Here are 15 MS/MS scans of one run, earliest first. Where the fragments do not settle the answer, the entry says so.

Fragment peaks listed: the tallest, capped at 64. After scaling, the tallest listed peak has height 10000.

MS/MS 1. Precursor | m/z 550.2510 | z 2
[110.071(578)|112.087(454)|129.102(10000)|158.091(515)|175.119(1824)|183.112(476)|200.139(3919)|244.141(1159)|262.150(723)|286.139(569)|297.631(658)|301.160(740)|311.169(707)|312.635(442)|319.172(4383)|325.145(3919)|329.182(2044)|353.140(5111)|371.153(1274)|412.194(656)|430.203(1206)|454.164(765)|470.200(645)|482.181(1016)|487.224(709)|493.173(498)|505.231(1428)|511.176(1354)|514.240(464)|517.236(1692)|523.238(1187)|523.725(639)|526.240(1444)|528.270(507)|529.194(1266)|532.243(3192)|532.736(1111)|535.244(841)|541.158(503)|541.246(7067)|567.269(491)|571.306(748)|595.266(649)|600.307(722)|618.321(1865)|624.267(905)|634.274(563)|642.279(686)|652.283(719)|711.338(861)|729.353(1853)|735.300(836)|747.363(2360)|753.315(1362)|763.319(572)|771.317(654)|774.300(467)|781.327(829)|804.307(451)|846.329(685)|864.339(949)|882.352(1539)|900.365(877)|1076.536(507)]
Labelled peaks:
112.087,immonium R-NH3
158.091,y1-NH3
175.119,y1
183.112,b2-NH3
200.139,b2
244.141,y2-H2O
262.150,y2
301.160,y3-H2O
319.172,y3
325.145,a3
353.140,b3
430.203,y4-H2O
482.181,b4
487.224,y5-H2O
505.231,y5
541.246,p-H2O(2+)
567.269,a5
595.266,b5
600.307,y6-H2O
618.321,y6
634.274,b6-H2O
652.283,b6
729.353,y7-H2O
747.363,y7
763.319,b7-H2O
781.327,b7
882.352,y8-H2O
900.365,y8
Candidate sequences:
#1 AKEELGEGSR plus an aluminium ion in place of three protons (+23.958 Da), site not determined [90%]

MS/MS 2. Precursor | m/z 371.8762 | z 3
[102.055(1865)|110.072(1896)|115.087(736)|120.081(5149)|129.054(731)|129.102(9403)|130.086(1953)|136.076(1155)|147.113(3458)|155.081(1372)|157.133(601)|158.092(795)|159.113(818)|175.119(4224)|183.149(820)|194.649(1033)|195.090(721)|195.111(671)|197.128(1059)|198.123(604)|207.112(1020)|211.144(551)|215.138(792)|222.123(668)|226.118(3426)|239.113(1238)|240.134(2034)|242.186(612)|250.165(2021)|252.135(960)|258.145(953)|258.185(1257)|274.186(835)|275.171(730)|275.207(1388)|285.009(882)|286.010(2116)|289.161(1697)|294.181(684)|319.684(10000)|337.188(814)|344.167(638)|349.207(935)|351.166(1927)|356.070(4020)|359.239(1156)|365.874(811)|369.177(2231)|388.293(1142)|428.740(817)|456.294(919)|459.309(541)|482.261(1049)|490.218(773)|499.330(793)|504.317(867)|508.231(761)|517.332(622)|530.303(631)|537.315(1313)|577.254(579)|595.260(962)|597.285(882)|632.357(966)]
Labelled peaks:
102.055,a1
129.102,y1-H2O
130.086,y1-NH3
147.113,y1
194.649,y3(2+)
240.134,b2-H2O
250.165,y4-H2O(2+)
258.145,b2
258.185,y2-NH3
275.207,y2
351.166,b3-H2O
365.874,p-H2O(3+)
369.177,b3
388.293,y3
428.740,y7(2+)
482.261,b4
499.330,y4-H2O
517.332,y4
597.285,b5
632.357,y5
Candidate sequences:
#1 EKE[-18.0106]LDELKK [75%]
#2 E[-18.0106]KELDELKK [10%]

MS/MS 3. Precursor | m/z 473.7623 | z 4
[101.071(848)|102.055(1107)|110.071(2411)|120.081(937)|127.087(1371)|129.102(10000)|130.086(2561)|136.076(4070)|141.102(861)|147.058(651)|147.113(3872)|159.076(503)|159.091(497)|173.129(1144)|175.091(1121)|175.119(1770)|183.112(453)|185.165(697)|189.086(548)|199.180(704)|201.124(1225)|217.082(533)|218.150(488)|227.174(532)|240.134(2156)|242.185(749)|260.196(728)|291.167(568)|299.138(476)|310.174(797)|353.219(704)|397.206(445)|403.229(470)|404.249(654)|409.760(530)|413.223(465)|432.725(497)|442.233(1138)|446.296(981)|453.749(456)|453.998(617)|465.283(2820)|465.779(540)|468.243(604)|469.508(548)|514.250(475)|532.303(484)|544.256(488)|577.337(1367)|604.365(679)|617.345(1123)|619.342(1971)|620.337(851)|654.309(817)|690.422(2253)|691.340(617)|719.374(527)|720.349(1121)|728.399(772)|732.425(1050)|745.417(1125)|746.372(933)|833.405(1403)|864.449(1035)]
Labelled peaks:
101.071,immonium Q
102.055,immonium E
110.071,immonium H
129.102,y1-H2O
130.086,y1-NH3
136.076,immonium Y
147.113,y1
242.185,b2
310.174,y2
397.206,y3
432.725,y7(2+)
468.243,PLEQ internal
469.508,p-NH3(4+)
654.309,y5
864.449,y7
Candidate sequences:
#1 KIYHTSIK[+57.0215]PLEQSYK [20%]
#2 KIYH[+57.0215]TSIKPLEQSYK [15%]

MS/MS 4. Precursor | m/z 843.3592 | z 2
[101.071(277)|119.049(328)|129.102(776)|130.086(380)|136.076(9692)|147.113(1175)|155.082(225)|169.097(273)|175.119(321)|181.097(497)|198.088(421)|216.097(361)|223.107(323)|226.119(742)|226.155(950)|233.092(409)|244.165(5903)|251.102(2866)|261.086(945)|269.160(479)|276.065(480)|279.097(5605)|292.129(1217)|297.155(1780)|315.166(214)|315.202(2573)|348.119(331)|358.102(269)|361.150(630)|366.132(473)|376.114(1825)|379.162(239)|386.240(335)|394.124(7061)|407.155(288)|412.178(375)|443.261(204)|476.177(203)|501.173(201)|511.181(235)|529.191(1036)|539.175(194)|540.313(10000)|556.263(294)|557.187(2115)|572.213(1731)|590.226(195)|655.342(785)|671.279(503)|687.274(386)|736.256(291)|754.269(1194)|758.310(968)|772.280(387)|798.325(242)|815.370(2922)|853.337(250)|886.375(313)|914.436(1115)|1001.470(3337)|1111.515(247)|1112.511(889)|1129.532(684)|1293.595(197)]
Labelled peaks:
101.071,immonium Q
129.102,y1-H2O
130.086,y1-NH3
136.076,immonium Y
147.113,y1
155.082,PG internal
169.097,AP internal
198.088,QS-H2O internal
216.097,QS internal
226.119,PGA internal
226.155,y2-H2O
244.165,y2
251.102,a2
261.086,b2-H2O
276.065,C[+57.0215]D internal
279.097,b2
292.129,YQ internal
297.155,PGAA internal
315.166,QSV internal
315.202,y3
361.150,YQS-H2O internal
366.132,a3
376.114,b3-H2O
379.162,YQS internal
386.240,y4
394.124,b3
407.155,DYQ internal
443.261,y5
529.191,a4
539.175,b4-H2O
540.313,y6
556.263,y11-H2O(2+)
557.187,b4
655.342,y7
754.269,b6-H2O
772.280,b6
815.370,y8
853.337,b7-H2O
914.436,y9
1001.470,y10
1111.515,y11-H2O
1112.511,y11-NH3
1129.532,y11
Candidate sequences:
#1 [+27.9949]-SYDYQSVC[+57.0215]DPGAAPK [70%]
#2 S[+27.9949]YDYQSVC[+57.0215]DPGAAPK [15%]

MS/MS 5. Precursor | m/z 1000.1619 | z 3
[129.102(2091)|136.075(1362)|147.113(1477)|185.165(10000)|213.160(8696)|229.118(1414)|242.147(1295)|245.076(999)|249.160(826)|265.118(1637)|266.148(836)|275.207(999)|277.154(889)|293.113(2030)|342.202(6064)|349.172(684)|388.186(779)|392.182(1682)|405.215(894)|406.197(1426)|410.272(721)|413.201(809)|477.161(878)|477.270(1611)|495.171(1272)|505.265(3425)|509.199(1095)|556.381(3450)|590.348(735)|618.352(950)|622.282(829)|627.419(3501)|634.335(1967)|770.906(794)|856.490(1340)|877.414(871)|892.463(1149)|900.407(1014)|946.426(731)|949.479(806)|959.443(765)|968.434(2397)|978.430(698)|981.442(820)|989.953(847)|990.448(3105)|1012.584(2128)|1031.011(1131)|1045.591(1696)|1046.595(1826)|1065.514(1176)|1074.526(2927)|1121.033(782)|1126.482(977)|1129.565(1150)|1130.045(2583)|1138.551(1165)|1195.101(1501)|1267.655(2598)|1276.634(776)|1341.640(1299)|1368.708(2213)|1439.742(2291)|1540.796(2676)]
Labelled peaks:
406.197,y4
622.282,y6
1540.796,b16
Candidate sequences:
#1 LSLQTGASNVGAAIEQMRKEGFSESSGSR selected as M+1 [55%]

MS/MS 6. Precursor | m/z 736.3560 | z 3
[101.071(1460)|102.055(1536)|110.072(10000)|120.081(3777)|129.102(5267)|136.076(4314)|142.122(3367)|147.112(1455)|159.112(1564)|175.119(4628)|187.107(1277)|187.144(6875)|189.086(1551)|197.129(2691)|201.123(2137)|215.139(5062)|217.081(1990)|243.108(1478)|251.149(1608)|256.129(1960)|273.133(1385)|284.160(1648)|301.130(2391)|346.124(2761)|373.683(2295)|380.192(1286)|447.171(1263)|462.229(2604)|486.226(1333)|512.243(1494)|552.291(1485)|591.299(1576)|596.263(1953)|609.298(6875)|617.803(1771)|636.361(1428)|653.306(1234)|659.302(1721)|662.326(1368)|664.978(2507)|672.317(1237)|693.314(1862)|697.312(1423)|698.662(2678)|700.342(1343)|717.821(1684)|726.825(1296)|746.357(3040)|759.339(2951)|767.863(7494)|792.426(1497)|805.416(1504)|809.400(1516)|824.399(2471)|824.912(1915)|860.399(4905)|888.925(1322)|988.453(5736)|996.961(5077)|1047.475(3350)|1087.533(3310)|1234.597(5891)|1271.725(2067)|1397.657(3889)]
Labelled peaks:
101.071,immonium Q
102.055,immonium E
110.072,immonium H
120.081,immonium F
136.076,immonium Y
175.119,y1
187.144,a2
189.086,TS internal
197.129,b2-H2O
215.139,b2
217.081,SE internal
243.108,QN internal
251.149,LH internal
273.133,HY-CO internal
284.160,b3-H2O
301.130,HY internal
346.124,SEE internal
373.683,y6(2+)
380.192,ELH internal
447.171,TSEE internal
462.229,y4
609.298,y5
617.803,y10(2+)
664.978,y16(3+)
698.662,y17(3+)
746.357,y6
759.339,y12-NH3(2+)
767.863,y12(2+)
824.399,y13(2+)
860.399,y7
888.925,y14(2+)
988.453,y8
996.961,y16(2+)
1047.475,y17(2+)
1087.533,y9
1234.597,y10
1397.657,y11
Candidate sequences:
#1 ITSEELHYFVQNHFTS[+27.9949]AR [55%]
#2 ITSEELHYFVQNHFT[+27.9949]SAR [30%]

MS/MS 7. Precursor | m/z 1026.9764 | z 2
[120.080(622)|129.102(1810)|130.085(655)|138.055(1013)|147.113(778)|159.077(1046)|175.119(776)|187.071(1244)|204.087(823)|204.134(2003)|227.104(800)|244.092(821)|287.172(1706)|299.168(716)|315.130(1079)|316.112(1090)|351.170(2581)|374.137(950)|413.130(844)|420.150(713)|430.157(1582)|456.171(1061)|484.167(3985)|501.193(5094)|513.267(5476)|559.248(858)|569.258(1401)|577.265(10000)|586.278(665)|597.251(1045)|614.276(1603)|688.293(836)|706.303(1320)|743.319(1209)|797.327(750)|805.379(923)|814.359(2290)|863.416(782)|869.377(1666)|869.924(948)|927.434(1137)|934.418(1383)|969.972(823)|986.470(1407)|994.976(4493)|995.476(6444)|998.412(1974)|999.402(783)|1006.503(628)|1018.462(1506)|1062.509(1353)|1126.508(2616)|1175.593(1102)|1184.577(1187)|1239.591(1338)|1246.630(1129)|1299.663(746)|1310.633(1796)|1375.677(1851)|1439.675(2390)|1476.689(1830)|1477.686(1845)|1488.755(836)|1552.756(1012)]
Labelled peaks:
129.102,y1-H2O
130.085,y1-NH3
147.113,y1
159.077,S[+27.9949]A-CO internal
187.071,S[+27.9949]A internal
204.134,y2
227.104,EP internal
287.172,y3-CH4SO
315.130,b3
316.112,AES[+27.9949] internal
351.170,y3
374.137,PEM[+15.9949] internal
413.130,b4-NH3
430.157,b4
484.167,b5-NH3
501.193,b5
513.267,y5-CH4SO
559.248,y5-H2O
577.265,y5
586.278,a6
597.251,b6-NH3
614.276,b6
688.293,y6-H2O
706.303,y6
743.319,b7
797.327,b8-NH3
814.359,b8
869.377,y7
927.434,b9
934.418,y8-CH4SO
994.976,p-CH4SO(2+)
995.476,p-CH4SO(2+) 13C
998.412,y8
1018.462,p-NH3(2+)
1062.509,y9-CH4SO
1126.508,y9
1175.593,y10-CH4SO
1184.577,b11
1239.591,y10
1246.630,y11-CH4SO
1310.633,y11
1375.677,y12-CH4SO
1439.675,y12
1476.689,b13
1477.686,b13 13C
1488.755,y13-CH4SO
1552.756,y13
Candidate sequences:
#1 NAES[+27.9949]AIEALKEYEPEM[+15.9949]GK [90%]

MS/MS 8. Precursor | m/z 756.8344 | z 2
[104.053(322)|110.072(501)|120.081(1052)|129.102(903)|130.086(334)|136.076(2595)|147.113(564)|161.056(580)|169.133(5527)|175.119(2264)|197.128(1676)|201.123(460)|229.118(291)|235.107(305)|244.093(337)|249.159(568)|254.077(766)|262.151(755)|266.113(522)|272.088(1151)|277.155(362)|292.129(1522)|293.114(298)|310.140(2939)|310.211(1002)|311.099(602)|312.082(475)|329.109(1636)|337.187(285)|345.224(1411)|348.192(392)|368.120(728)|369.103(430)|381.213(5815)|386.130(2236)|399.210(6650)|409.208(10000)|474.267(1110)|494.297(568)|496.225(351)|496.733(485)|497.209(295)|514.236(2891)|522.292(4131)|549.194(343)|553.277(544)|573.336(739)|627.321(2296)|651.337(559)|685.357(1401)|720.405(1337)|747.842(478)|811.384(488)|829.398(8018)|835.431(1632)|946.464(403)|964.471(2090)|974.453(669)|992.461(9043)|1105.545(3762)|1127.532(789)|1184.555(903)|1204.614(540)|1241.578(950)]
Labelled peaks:
120.081,immonium F
136.076,immonium Y
175.119,y1
244.093,a2
254.077,b2-H2O
272.088,b2
311.099,b3-H2O
312.082,b3-NH3
329.109,b3
345.224,y3
368.120,b4-H2O
369.103,b4-NH3
386.130,b4
474.267,y4
549.194,b5
573.336,y5
720.405,y6
835.431,y7
946.464,y8-H2O
964.471,y8
1127.532,y9
1184.555,y10
1241.578,y11
Candidate sequences:
#1 [+27.9949]-DQGGYEDFVEGLR [60%]

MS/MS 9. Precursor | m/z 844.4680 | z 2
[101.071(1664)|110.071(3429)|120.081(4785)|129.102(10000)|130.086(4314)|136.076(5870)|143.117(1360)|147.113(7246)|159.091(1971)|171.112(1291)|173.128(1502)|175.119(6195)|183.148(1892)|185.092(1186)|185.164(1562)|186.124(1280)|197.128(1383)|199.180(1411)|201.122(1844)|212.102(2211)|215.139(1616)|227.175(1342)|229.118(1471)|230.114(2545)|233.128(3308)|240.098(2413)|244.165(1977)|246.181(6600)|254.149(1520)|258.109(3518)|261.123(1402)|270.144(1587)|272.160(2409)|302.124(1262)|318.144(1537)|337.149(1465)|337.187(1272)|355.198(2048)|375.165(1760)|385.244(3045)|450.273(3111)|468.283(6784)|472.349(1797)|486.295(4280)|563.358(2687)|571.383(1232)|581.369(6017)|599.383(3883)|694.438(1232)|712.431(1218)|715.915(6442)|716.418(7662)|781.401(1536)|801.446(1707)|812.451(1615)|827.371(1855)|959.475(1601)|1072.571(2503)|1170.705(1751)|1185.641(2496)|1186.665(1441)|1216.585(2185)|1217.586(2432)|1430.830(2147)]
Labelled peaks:
129.102,y1-H2O
130.086,y1-NH3
136.076,immonium Y
147.113,y1
230.114,a3
240.098,b3-H2O
246.181,y2
258.109,b3
270.144,ATP internal
318.144,PYG internal
337.149,b4-H2O
375.165,PYGG internal
472.349,y4
715.915,y13(2+)
716.418,y6
1170.705,y11
1216.585,b12
1217.586,b12 13C
1430.830,y13
Candidate sequences:
#1 [+27.9949]-GATPYGGVKLEDLIVK [35%]

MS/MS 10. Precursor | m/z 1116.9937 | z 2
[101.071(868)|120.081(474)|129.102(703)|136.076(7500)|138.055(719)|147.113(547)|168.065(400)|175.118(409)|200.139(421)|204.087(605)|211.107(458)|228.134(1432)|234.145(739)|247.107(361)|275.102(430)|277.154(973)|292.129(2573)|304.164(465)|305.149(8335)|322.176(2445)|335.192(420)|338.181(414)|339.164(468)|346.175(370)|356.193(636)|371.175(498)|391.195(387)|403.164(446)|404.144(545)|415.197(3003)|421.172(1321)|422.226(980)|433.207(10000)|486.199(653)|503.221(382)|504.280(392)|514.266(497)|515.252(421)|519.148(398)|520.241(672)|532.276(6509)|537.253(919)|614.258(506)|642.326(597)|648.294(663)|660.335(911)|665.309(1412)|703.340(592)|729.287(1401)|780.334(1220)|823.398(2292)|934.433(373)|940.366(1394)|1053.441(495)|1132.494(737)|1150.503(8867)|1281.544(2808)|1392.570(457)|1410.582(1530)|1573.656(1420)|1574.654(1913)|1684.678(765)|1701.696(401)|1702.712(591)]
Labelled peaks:
101.071,immonium Q
129.102,y1-H2O
136.076,immonium Y
147.113,y1
200.139,QV-CO internal
228.134,QV internal
234.145,y2
277.154,a2
292.129,YQ internal
305.149,b2
335.192,y3
356.193,QVQ internal
371.175,PLC[+57.0215] internal
391.195,YQV internal
415.197,b3-H2O
421.172,QYE internal
422.226,y4
433.207,b3
486.199,PLC[+57.0215]D internal
504.280,a4
514.266,b4-H2O
515.252,b4-NH3
519.148,C[+57.0215]DQD internal
520.241,VQYE internal
532.276,b4
537.253,y5
614.258,PLC[+57.0215]DQ internal
642.326,b5-H2O
660.335,b5
665.309,y6
729.287,PLC[+57.0215]DQD internal
780.334,y7
823.398,b6
934.433,b7-H2O
940.366,y8
1053.441,y9
1132.494,y10-H2O
1150.503,y10
1281.544,y11
1392.570,y12-H2O
1410.582,y12
1573.656,y13
1574.654,y13 13C
1684.678,y14-NH3
1701.696,y14
1702.712,y14 13C
Candidate sequences:
#1 [+27.9949]-LYQVQYEMPLC[+57.0215]DQDSTSK [65%]

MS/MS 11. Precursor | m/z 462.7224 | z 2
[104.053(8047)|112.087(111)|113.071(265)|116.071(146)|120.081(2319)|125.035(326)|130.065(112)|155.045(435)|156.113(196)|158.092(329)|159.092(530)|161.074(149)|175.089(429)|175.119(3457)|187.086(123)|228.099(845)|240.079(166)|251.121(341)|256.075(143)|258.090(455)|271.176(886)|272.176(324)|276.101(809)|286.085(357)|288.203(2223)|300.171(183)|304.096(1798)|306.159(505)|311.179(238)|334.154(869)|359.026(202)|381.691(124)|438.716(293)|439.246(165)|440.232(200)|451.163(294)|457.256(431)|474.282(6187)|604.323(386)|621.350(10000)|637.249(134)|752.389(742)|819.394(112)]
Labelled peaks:
104.053,immonium M
112.087,immonium R-NH3
120.081,immonium F
155.045,b2-H2O
158.092,y1-NH3
159.092,immonium W
175.119,y1
271.176,y2-NH3
272.176,WL-CO internal
276.101,a3
286.085,b3-H2O
288.203,y2
300.171,WL internal
304.096,b3
306.159,FW-CO internal
311.179,y4(2+)
334.154,FW internal
451.163,b4
457.256,y3-NH3
474.282,y3
604.323,y4-NH3
621.350,y4
637.249,b5
752.389,y5
Candidate sequences:
#1 [+27.9949]-SGMFWLR [90%]

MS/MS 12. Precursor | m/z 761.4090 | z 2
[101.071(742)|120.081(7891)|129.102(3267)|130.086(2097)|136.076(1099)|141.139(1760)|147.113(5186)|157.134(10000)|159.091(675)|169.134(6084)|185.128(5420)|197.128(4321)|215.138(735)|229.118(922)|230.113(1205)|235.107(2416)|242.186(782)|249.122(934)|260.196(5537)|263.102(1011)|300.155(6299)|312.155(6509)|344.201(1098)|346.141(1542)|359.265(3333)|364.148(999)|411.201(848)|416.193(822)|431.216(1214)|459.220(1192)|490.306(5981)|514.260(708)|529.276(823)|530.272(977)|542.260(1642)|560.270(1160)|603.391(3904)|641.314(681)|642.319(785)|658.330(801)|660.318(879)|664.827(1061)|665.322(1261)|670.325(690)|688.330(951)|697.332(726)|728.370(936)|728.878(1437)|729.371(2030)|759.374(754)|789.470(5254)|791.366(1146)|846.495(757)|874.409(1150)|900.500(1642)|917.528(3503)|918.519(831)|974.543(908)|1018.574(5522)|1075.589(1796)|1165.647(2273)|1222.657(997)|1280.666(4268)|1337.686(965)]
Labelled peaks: nothing assigned
Candidate sequences: none found

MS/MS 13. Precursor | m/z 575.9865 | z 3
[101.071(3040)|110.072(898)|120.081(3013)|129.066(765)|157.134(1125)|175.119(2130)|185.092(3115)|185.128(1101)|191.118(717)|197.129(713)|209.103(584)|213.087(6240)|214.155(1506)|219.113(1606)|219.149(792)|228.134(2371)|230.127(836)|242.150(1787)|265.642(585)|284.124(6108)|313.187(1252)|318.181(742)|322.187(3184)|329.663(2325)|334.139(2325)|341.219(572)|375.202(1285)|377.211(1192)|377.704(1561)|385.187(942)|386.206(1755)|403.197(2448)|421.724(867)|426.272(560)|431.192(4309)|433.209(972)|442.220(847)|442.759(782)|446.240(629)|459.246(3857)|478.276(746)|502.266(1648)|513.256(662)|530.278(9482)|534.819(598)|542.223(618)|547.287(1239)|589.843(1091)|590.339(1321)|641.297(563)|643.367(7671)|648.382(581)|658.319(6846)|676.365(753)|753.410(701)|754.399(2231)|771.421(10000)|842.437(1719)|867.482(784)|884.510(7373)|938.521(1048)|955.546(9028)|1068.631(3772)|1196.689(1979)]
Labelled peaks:
101.071,immonium Q
110.072,immonium H
120.081,immonium F
157.134,IA-CO internal
175.119,y1
185.092,a2
185.128,IA internal
191.118,AF-CO internal
209.103,AH internal
213.087,b2
214.155,QI-CO internal
219.113,AF internal
228.134,VQ internal
230.127,y3(2+)
242.150,QI internal
265.642,y4(2+)
284.124,b3
313.187,QIA internal
318.181,AFV internal
322.187,y2
334.139,DAF internal
341.219,VQI internal
375.202,FVQ internal
377.704,y6-NH3(2+)
403.197,a4
426.272,QIAL internal
431.192,b4
433.209,DAFV internal
442.220,y3-NH3
442.759,y7(2+)
446.240,AFVQ internal
459.246,y3
478.276,y8(2+)
513.256,y4-NH3
530.278,y4
534.819,y9(2+)
590.339,y10-NH3(2+)
641.297,b6-NH3
643.367,y5
648.382,y11(2+)
658.319,b6
754.399,y6-NH3
771.421,y6
842.437,b8
867.482,y7-NH3
884.510,y7
938.521,y8-NH3
955.546,y8
1068.631,y9
Candidate sequences:
#1 PDAFVQIALQLAHFR [99%]

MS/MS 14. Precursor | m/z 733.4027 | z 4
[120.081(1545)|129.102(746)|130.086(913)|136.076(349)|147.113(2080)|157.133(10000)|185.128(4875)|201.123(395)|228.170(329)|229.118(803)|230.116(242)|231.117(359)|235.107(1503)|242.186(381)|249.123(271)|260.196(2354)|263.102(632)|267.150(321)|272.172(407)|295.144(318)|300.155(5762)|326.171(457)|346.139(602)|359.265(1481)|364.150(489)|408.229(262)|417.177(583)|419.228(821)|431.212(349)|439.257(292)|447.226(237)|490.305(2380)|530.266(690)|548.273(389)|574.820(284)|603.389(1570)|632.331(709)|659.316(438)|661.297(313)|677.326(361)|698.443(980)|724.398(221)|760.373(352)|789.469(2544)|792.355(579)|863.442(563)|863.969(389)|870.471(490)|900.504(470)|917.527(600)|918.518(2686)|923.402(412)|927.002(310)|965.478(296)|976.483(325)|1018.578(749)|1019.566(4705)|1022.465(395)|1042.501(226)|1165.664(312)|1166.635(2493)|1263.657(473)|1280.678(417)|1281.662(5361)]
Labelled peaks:
120.081,immonium F
129.102,y1-H2O
130.086,y1-NH3
147.113,y1
242.186,y2-H2O
260.196,y2
267.150,a2
295.144,b2
408.229,b3
698.443,y6
870.471,y16(2+)
Candidate sequences:
#1 FFLLC[+57.0215]GLGGIISC[+71.0371]GTTHTALVPLDLIK [35%]

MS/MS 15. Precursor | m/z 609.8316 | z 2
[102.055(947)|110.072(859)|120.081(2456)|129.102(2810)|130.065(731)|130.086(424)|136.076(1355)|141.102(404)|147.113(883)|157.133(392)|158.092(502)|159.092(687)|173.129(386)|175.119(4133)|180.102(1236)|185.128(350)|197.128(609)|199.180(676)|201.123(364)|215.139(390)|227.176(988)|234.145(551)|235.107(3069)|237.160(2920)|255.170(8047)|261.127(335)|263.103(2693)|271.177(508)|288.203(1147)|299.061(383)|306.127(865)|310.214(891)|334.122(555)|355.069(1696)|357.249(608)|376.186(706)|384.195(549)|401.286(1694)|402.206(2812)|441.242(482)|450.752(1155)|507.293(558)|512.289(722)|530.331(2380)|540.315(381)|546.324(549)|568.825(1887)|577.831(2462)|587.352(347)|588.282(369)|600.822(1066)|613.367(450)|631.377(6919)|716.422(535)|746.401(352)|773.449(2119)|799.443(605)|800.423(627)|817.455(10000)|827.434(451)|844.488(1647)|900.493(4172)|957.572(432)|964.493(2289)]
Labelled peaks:
102.055,immonium E
158.092,y1-NH3
159.092,immonium W
175.119,y1
227.176,a2
237.160,b2-H2O
255.170,b2
261.127,LM[+15.9949] internal
271.177,y2-NH3
288.203,y2
306.127,M[+15.9949]W-CO internal
334.122,M[+15.9949]W internal
384.195,b3-H2O
401.286,y3
402.206,b3
530.331,y4
577.831,p-CH4SO(2+)
588.282,b4
600.822,p-H2O(2+)
613.367,y5-H2O
631.377,y5
799.443,y6-H2O
800.423,y6-NH3
817.455,y6
900.493,y7-CH4SO
964.493,y7
Candidate sequences:
#1 [+27.9949]-ILM[+15.9949]WTELIR [85%]

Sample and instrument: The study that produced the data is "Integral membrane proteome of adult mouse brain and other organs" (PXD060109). Organism(s): Mus musculus. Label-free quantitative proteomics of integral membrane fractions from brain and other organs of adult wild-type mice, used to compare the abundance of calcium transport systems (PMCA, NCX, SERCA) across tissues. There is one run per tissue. Conditions of this sample: genotype: wild type; material: skeletal muscle; extract: integral membrane fraction (carbonate-extracted); time: adult. The protease here was trypsin.